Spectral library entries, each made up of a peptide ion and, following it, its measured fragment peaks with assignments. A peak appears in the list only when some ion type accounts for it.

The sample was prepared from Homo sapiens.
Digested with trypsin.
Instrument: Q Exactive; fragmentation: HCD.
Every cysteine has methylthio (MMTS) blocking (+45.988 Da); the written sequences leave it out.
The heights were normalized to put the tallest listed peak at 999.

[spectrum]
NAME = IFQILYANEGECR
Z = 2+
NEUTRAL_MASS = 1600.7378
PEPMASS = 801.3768
M/Z,abundance,ion
120.081,620,F immonium
136.076,320,Y immonium
175.120,203,y1
233.165,315,a2
261.160,261,b2
355.237,177,int QIL
389.217,900,b3
502.301,240,b4
753.271,217,y6
824.299,484,y7
987.366,999,y8
1100.451,842,y9
1213.536,343,y10
1341.615,182,y11
How sure: 99%